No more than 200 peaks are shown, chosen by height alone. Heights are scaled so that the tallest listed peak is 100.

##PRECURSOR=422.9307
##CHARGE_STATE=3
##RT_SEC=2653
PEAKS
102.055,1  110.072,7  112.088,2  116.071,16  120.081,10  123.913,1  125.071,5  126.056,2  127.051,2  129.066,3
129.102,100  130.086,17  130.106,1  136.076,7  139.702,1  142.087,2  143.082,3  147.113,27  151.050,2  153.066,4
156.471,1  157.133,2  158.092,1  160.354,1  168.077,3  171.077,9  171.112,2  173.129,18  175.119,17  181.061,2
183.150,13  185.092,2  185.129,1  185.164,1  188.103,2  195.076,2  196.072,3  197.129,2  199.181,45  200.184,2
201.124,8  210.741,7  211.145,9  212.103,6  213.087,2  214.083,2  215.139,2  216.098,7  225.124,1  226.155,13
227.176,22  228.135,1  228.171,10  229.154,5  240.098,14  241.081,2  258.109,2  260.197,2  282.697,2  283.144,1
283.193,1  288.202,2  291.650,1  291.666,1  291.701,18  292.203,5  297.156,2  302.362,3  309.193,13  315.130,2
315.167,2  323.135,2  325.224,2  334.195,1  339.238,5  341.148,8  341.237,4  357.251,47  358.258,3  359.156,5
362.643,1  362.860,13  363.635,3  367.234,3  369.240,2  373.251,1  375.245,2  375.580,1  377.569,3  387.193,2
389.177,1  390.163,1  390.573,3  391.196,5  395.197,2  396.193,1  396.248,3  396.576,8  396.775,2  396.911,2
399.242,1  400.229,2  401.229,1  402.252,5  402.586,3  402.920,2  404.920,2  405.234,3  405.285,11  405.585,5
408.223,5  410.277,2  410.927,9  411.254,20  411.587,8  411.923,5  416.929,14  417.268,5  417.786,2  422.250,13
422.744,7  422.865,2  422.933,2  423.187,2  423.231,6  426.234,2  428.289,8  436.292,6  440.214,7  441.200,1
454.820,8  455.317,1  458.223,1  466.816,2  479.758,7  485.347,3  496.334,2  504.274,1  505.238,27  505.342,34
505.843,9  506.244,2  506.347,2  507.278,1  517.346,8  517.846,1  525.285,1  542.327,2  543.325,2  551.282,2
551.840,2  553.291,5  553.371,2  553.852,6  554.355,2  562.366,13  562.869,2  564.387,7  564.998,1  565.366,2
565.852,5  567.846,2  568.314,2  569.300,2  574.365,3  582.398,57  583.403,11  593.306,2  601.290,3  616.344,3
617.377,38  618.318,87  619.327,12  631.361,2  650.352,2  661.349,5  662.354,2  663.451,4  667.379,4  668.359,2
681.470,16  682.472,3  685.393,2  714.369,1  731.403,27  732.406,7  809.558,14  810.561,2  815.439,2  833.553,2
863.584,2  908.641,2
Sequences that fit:
- (ac)-TNTVKVPKPIK, probability 99%
Formula: C58H103N15O16 | Protein: Ketosamine-3-kinase (FN3KRP, Q9HA64) | Location: 65-75 | Residues the ladder does not order: none
Fragment annotation:
129.102,y1-H2O
582.398,y5
357.251,y3
505.342,y9++
147.113,y1
291.701,y5++
130.086,y1-NH3
116.071,a1
681.470,y6
809.558,y7
240.098,b2-H2O
416.929,prec-H2O+++
562.366,y10++
405.285,y7++
583.403,y5 iso1
505.843,y9++ iso1
428.289,int(TVKV)
454.820,y8++
341.148,b3-H2O
440.214,b4-H2O
436.292,int(PKPI)
553.852,y10-NH3++
339.238,y3-H2O
292.203,y5++ iso1
359.156,b3
667.379,b6-H2O
341.237,y6++
358.258,y3 iso1
485.347,y4
682.472,y6 iso1
562.869,y10++ iso1
258.109,b2
422.933,prec+++
260.197,y2
396.775,y7-NH3++
375.245,y10+++
325.224,int(KVP)
810.561,y7 iso1
554.355,y10-NH3++ iso1
551.840,b10-H2O++
908.641,y8
506.347,y9++ iso2
569.300,b5-NH3
568.314,b5-H2O
496.334,y9-H2O++
297.156,int(NTV-H2O)
668.359,b6-NH3
315.167,int(NTV)
241.081,b2-NH3
565.366,y5-NH3
685.393,b6
458.223,b4
375.580,y10+++ iso1
283.193,y5-NH3++
130.106,y1-H2O iso1
334.195,b6-H2O++
441.200,b4-NH3

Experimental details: Sampled organism(s): Homo sapiens. Experimental condition: material: cultured breast cancer cells. For digestion, trypsin was used. The fragments were produced by HCD.